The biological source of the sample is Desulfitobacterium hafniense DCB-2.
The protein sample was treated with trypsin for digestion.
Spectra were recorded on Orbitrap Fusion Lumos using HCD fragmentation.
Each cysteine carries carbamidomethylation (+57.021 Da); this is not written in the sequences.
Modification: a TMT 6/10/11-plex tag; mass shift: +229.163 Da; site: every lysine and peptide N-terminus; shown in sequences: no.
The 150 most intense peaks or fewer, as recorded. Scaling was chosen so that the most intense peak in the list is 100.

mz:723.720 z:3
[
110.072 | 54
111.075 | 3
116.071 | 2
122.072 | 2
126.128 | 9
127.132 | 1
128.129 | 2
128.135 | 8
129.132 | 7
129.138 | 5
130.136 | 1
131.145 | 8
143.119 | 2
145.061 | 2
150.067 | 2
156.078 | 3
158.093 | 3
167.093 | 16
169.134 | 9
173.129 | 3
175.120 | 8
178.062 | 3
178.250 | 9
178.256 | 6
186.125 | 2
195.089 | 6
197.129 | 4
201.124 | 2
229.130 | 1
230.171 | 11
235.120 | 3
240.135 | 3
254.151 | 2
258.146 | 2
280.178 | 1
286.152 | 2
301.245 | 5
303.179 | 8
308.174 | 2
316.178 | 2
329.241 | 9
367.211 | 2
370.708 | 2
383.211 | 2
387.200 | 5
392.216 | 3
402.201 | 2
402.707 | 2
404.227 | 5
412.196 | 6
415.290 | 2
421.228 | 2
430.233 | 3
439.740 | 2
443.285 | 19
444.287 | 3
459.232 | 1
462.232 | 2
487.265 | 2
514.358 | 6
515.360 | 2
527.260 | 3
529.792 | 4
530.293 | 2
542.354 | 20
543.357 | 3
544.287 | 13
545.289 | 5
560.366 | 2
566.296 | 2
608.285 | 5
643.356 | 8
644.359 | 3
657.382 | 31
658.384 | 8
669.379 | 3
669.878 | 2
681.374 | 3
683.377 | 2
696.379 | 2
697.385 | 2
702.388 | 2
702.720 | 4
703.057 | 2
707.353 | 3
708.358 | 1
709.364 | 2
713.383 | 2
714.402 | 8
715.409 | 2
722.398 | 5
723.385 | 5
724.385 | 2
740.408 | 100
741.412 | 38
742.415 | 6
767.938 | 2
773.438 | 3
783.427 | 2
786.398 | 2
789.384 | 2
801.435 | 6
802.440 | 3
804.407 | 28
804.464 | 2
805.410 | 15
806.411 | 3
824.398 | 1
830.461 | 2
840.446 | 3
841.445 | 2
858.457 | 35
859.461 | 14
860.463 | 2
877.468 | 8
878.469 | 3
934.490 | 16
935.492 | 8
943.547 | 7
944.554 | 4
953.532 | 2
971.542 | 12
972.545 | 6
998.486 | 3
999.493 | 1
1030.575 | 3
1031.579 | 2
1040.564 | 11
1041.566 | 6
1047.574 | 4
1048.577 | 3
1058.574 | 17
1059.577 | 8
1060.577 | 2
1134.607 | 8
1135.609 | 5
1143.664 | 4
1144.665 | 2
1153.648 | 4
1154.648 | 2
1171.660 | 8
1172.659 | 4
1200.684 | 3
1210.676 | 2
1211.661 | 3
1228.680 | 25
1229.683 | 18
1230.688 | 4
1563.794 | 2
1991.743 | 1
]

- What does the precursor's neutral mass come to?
  2168.138 Da = 3 × (m/z − 1.00728).

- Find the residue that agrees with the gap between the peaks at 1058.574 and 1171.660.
  Subtraction gives 113.086, which matches the residue mass of leucine or isoleucine (L/I) (113.084).

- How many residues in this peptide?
  20 amino acid residues.

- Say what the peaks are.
  y1 +R 175.120, y3 +GA 303.179, y4 +T 404.227, y6 +GM(+15.99) 608.285, y7 +V 707.353, y8 +P 804.407, y8^2+ 402.707, y10 +GH 998.486, b1 +V 329.241, b2 +N 443.285, b3 +V 542.354, b4 +N(+0.98) 657.382, b5 +G 714.402, b6 +S 801.435, b7 +G 858.457, b8 +I 971.542, b9 +S 1058.574, b10 +L 1171.660, b11 +G 1228.680, b12^2+ +H 683.377, y1-NH3 158.093, y2-NH3 229.130, y3-NH3 286.152, y4-NH3 387.200, y5-CH4SO 487.265, y6-CH4SO 544.287, y7-CH4SO 643.356, y8-CH4SO 740.408, y8-H2O 786.398, y8-CH4SO^2+ 370.708, y9-CH4SO 877.468, y9-H2O^2+ 462.232, y10-CH4SO 934.490, y11-CH4SO 1047.574, y12-CH4SO 1134.607, y17-CH4SO 1563.794, b6-H2O 783.427, b7-H2O 840.446, b8-H2O 953.532, b9-H2O 1040.564, b10-H2O 1153.648, b11-H2O 1210.676, b11-NH3 1211.661, a1 301.245, a2 415.290, a3 514.358, a6 773.438, a7 830.461, a8 943.547, a9 1030.575, a10 1143.664, a11 1200.684, parent-CH4SO^3+ 702.388, int GS 145.061, int GH-CO 167.093, int PV-CO 169.134, int IS-CO 173.129, int GH 195.089, int PV 197.129, int IS 201.124, int HP 235.120, int SGI-H2O 240.135, int PVG 254.151, int SGI 258.146, int LGH 308.174, immonium H 110.072, whole tag 230.171, reporter ion 126.128, reporter ion 127.132, reporter ion 128.129, reporter ion 128.135, reporter ion 129.132, reporter ion 129.138, reporter ion 130.136, reporter ion 131.145, immonium H M+1 111.075, b2 M+1 444.287, a3 M+1 515.360, b3 M+1 543.357, y6-CH4SO M+1 545.289, y7-CH4SO M+1 644.359, b4 M+1 658.384, y7 M+1 708.358, b5 M+1 715.409, y8-CH4SO M+1 741.412, y8-CH4SO M+2 742.415, b6 M+1 802.440, y8 M+1 805.410, y8 M+2 806.411, b7-H2O M+1 841.445, b7 M+1 859.461, b7 M+2 860.463, y9-CH4SO M+1 878.469, y10-CH4SO M+1 935.492, a8 M+1 944.554, b8 M+1 972.545, y10 M+1 999.493, a9 M+1 1031.579, b9-H2O M+1 1041.566, y11-CH4SO M+1 1048.577, b9 M+1 1059.577, b9 M+2 1060.577, y12-CH4SO M+1 1135.609, a10 M+1 1144.665, b10-H2O M+1 1154.648, b10 M+1 1172.659, b11 M+1 1229.683, b11 M+2 1230.688

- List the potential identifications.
  VNVN(+0.98)GSGISLGHPVGM(+15.99)TGAR (confidence 0.99)

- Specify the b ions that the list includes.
  b1, b2, b3, b4, b5, b6, b7, b8, b9, b10, b11 and b12.